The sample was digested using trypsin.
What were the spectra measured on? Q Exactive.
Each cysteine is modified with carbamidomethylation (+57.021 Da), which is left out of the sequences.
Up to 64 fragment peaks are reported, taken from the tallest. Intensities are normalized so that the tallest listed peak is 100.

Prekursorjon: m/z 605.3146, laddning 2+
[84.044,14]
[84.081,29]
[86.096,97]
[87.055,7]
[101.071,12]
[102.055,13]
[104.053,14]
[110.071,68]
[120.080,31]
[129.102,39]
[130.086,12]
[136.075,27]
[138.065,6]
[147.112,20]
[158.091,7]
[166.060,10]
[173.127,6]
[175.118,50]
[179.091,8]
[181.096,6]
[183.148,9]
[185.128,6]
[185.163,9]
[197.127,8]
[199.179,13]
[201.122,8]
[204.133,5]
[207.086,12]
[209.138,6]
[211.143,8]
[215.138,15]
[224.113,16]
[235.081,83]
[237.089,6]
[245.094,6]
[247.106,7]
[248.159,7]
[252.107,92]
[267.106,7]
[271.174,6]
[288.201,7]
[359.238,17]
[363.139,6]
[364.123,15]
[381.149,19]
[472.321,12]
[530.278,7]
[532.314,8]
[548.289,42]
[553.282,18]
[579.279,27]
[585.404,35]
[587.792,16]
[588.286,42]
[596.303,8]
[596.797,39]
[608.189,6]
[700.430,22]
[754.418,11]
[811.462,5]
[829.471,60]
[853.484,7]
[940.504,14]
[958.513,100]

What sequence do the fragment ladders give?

Precursor: m/z 605.3146; charge: 2+; neutral mass: 1208.615 Da.

y fragments, read from the C-terminus, starting with one water and one proton (19.018):
y1 175.118: +156.100 = R
y2 288.201: +113.083 = L/I
y3 359.238: +71.037 = A
y4 472.321: +113.083 = L/I
y5 585.404: +113.083 = L/I
y6 700.430: +115.026 = D
y7 829.471: +129.041 = E
y8 958.513: +129.042 = E
Subtracting the last y ion from MH+: 251.11 = a gap consistent with H + N

Reading the b ions from the N-terminus, with a proton (1.007) as the start:
b2 252.107: +251.100 = a gap consistent with H + N
b3 381.149: +129.042 = E

Combined: {251.100}EEDLLALR. These steps give only the mass of each gap. Any L could be I.

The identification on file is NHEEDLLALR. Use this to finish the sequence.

Gap 251.100 -> NH (251.102)
Peptide mass: 1208.615 Da (calculated).

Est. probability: 99%
Interpreted peaks:
y8: 958.513
Imm-L/I: 86.096
b2: 252.107
b2-NH3: 235.081
Imm-H: 110.071
y7: 829.471
y1: 175.118
y9²⁺: 548.289
prec-NH3²⁺: 596.797
y5: 585.404
y6: 700.430
b3: 381.149
y3: 359.238
a2: 224.113
b3-NH3: 364.123
Imm-E-H2O: 84.044
y8-H2O: 940.504
Imm-E: 102.055
y4: 472.321
prec-H2O²⁺: 596.303
a1: 87.055
y2: 288.201
y1-NH3: 158.091
int(HE): 267.106
y2-NH3: 271.174
int(LA): 185.128
b5-NH3: 608.189
b3-H2O: 363.139
y7-H2O: 811.462